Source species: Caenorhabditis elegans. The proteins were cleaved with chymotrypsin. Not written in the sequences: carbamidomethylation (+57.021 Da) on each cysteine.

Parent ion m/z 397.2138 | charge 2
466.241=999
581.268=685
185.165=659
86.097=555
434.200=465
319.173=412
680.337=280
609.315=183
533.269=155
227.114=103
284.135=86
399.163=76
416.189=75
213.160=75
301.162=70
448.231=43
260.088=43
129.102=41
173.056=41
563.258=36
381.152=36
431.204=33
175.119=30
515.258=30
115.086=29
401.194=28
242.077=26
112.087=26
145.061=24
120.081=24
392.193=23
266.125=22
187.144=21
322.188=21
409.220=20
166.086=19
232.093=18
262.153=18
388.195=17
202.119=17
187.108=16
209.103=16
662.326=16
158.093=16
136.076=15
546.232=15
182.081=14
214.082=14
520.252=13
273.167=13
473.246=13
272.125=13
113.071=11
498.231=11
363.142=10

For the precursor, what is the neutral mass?
The value is 792.413 Da, the product of (m/z − 1.00728) and 2.

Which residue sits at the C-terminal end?
Phenylalanine [F].

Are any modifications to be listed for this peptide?
None.

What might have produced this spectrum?
IVDGSRF
Reliability: strong

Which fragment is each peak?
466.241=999 [y4]
581.268=685 [y5]
185.165=659 [a2]
86.097=555 [L/I immonium]
434.200=465 [?]
319.173=412 [?]
680.337=280 [y6]
609.315=183 [?]
533.269=155 [?]
227.114=103 [?]
284.135=86 [?]
399.163=76 [?]
416.189=75 [DGSR internal]
213.160=75 [b2]
301.162=70 [GSR internal]
448.231=43 [y4-H2O]
260.088=43 [DGS internal]
129.102=41 [?]
173.056=41 [DG internal]
563.258=36 [y5-H2O]
381.152=36 [?]
431.204=33 [?]
175.119=30 [?]
515.258=30 [?]
115.086=29 [?]
401.194=28 [?]
242.077=26 [DGS-H2O internal]
112.087=26 [R-NH3 immonium]
145.061=24 [GS internal]
120.081=24 [F immonium]
392.193=23 [y3-NH3]
266.125=22 [?]
187.144=21 [?]
322.188=21 [y2]
409.220=20 [y3]
166.086=19 [y1]
232.093=18 [?]
262.153=18 [?]
388.195=17 [?]
202.119=17 [?]
187.108=16 [?]
209.103=16 [?]
662.326=16 [y6-H2O]
158.093=16 [?]
136.076=15 [?]
546.232=15 [?]
182.081=14 [?]
214.082=14 [?]
520.252=13 [?]
273.167=13 [?]
473.246=13 [?]
272.125=13 [VDG internal]
113.071=11 [?]
498.231=11 [?]
363.142=10 [?]

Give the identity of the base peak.
For m/z 466.241, the assignment is y4: the last 4 residues (GSRF), charge 1+.